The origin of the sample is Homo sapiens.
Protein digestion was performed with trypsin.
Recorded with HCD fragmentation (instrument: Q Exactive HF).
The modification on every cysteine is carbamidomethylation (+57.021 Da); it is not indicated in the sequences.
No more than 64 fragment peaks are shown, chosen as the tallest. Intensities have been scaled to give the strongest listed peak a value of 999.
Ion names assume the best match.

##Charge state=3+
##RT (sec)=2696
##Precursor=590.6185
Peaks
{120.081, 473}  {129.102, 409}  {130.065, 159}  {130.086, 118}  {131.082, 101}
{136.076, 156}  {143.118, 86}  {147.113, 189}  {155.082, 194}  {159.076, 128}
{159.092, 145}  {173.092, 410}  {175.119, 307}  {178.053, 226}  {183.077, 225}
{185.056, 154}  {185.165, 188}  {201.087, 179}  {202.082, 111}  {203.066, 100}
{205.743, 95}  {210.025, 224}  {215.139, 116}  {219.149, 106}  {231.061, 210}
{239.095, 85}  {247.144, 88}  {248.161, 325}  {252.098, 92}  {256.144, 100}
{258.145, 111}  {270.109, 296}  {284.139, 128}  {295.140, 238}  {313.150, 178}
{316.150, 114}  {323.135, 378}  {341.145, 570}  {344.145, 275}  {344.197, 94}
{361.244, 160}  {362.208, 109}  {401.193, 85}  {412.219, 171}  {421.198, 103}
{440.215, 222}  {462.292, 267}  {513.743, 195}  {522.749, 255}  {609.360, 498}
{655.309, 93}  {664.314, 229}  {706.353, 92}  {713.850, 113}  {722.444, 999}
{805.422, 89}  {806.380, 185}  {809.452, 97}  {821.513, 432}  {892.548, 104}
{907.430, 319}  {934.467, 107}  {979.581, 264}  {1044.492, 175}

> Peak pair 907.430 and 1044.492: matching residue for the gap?
The gap equals 137.062 and corresponds to histidine (H), which has a residue mass of 137.059.

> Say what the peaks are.
175.119 → y1 +R
806.380 → y7
907.430 → y8 +T
1044.492 → y9 +H
522.749 → y9++
664.314 → y11++ +PW
713.850 → y12++ +V
231.061 → b2 +DD
344.145 → b3 +I
513.743 → y9-H2O++
655.309 → y11-H2O++
203.066 → a2
316.150 → a3
421.198 → internal PWH
159.092 → imm W

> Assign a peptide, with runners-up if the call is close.
DDIVPWHTSMQVADR
Estimated confidence: 90%
Likely also present: EASAVLFTITK (2+, m/z 590.34): y1 147.113, b2 201.087, y2 248.161, y3 361.244, y4 462.292, y5 609.360, y6 722.444, y7 821.513, y8 892.548, y9 979.581